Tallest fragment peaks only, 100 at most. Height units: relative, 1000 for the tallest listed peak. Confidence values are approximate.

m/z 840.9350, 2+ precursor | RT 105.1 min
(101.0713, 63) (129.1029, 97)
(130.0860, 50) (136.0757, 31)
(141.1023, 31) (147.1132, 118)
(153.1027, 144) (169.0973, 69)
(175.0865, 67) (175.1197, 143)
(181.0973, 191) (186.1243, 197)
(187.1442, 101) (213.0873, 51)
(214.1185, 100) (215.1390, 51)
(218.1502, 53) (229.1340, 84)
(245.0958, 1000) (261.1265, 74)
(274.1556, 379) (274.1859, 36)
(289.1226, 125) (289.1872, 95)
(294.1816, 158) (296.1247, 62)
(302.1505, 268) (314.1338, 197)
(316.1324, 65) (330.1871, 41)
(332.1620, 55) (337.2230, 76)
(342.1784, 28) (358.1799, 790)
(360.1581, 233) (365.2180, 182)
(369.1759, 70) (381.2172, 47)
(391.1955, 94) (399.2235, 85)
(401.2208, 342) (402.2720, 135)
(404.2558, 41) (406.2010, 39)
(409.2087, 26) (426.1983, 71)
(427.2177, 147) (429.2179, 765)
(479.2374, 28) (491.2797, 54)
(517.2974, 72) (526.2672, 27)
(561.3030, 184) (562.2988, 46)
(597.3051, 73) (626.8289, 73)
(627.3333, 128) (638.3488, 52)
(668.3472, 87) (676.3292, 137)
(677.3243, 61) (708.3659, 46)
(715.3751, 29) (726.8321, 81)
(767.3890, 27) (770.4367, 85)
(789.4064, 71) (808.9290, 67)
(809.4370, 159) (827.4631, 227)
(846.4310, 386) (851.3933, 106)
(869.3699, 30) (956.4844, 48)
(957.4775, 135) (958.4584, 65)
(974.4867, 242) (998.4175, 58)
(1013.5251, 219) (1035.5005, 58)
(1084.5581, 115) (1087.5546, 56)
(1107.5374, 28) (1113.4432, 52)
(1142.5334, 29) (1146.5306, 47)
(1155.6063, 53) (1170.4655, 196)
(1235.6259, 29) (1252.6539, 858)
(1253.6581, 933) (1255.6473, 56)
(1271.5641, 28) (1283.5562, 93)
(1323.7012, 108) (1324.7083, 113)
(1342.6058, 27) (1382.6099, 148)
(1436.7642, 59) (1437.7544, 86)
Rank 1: PM(+15.99)LAPAAGEGPGVDLAAK - 99%
PTMs: oxidation on M2
Formula: C73H121N19O24S
Precursor error: +0.1 ppm
Protein: Nicotinate phosphoribosyltransferase (NAPRT, Q6XQN6)
Location: 228-245
Observed mass: 1679.855 Da
Residues the ladder does not order: P1-M2, G8-E9, P11-V13
What each peak is:
129.1029,y(1)-H2O
130.0860,y(1)-NH3
147.1132,y(1)
181.0973,b(2)-CH4SO
218.1502,y(2)
245.0958,b(2)
289.1872,y(3)
294.1816,b(3)-CH4SO
330.1871,a(3)
332.1620,int. M(+15.99)LA
358.1799,b(3)
365.2180,b(4)-CH4SO
369.1759,int. PGVD
399.2235,int. VDLA
401.2208,a(4)
402.2720,y(4)
426.1983,int. PAAGE
429.2179,b(4)
517.2974,y(5)
526.2672,b(5)
597.3051,b(6)
626.8289,y(14)++
668.3472,b(7)
770.4367,y(8)
827.4631,y(9)
1013.5251,y(11)
1084.5581,y(12)
1155.6063,y(13)
1235.6259,y(14)-NH3
1252.6539,y(14)
1253.6581,y(14) M+1
1323.7012,y(15)
1324.7083,y(15) M+1
1436.7642,y(16)

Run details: The sample analysed here came from Homo sapiens. Experimental condition: method: Q Exactive, LC-MS/MS. Which fragmentation method? HCD.